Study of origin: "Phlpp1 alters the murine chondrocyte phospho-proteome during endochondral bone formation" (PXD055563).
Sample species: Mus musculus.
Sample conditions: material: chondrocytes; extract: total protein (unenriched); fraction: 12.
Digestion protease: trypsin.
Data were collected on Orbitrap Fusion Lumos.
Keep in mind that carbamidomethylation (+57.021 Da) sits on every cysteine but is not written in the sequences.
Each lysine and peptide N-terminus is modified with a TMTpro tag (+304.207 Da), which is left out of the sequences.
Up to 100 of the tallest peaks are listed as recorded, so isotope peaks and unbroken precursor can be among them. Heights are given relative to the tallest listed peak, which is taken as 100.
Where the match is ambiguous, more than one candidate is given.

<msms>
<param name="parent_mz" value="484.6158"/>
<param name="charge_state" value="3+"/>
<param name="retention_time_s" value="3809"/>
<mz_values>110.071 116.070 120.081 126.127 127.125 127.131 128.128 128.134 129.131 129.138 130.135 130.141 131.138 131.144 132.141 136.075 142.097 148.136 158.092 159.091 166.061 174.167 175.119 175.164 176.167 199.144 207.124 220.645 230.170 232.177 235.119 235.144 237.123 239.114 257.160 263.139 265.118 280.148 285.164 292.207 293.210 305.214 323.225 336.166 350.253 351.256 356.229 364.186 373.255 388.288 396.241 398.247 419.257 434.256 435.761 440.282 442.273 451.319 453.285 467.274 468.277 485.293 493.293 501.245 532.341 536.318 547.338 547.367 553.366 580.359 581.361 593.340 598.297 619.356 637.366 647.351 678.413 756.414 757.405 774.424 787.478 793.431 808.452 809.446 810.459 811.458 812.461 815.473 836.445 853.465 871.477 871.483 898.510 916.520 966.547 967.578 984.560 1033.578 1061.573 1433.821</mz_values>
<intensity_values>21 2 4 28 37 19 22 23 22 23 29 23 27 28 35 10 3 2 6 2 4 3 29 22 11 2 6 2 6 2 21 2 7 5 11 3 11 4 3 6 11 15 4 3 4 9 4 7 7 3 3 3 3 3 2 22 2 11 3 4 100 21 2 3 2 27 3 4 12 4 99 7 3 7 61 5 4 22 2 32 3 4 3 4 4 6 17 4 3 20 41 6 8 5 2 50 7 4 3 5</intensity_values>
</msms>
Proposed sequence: YLPHTYVVR
Certainty: confident, 99%
Molecular formula: C63[13C]7H107N15[15N]2O16 | Calculated mass: 1450.8257 Da | Matched intensity: 77% | Bond coverage: 7 of 8 | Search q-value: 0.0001 | Neutral mass: 1450.826 Da | Order not shown by the fragments: none
Annotated peaks:
175.119	y1 +R
373.255	y3 +VV
536.318	y4 +Y
637.366	y5 +T
774.424	y6 +H
871.477	y7 +P
984.560	y8 +L
468.277	b1 +Y
581.361	b2 +L
678.413	b3 +P
815.473	b4 +H
916.520	b5 +T
158.092	y1-NH3
257.160	y2-NH3
356.229	y3-NH3
619.356	y5-H2O
756.414	y6-H2O
757.405	y6-NH3
853.465	y7-H2O
966.547	y8-H2O
898.510	b5-H2O
1061.573	b6-H2O
440.282	a1
553.366	a2
787.478	a4
199.144	VV internal
207.124	PH-CO internal
235.119	PH internal
235.144	YV-CO internal
237.123	TY-CO internal
239.114	HT internal
263.139	YV internal
265.118	TY internal
336.166	PHT internal
364.186	TYV internal
501.245	HTYV internal
598.297	PHTYV internal
110.071	imm H
136.075	imm Y
305.214	tag ion
126.127	reporter
127.125	reporter
127.131	reporter
128.128	reporter
128.134	reporter
129.131	reporter
129.138	reporter
130.135	reporter
130.141	reporter
131.138	reporter
131.144	reporter
132.141	reporter